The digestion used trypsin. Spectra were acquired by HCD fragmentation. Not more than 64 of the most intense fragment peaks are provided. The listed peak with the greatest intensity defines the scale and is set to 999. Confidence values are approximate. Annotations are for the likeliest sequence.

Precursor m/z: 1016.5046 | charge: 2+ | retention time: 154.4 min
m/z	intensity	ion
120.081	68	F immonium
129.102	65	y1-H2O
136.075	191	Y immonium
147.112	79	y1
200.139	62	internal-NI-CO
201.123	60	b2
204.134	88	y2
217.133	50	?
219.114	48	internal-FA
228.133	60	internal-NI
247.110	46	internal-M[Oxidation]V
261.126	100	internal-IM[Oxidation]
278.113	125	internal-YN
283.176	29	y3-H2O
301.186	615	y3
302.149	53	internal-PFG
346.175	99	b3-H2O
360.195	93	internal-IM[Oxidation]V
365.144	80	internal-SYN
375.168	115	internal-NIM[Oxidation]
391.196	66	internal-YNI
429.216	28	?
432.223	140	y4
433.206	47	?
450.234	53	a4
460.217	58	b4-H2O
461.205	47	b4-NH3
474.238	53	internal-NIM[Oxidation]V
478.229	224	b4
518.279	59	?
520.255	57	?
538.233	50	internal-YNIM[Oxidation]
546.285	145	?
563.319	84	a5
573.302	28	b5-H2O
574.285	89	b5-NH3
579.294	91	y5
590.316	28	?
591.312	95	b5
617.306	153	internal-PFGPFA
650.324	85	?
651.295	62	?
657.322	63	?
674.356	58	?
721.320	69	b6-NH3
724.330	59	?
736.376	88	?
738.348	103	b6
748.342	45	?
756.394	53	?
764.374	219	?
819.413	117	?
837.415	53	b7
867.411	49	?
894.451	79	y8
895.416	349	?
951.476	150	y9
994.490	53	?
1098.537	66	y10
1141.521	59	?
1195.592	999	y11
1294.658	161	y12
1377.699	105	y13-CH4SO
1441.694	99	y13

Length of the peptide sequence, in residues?
It has 18 residues.

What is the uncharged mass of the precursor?
Mass (neutral) 2030.995 Da, computed as (m/z − 1.00728) × 2.

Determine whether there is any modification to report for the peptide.
Yes, it has oxidation on M6.

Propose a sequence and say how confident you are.
LSYNIM[Oxidation]VPFGPFAFMPGK, very high

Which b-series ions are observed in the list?
b2, b4, b5, b6 and b7.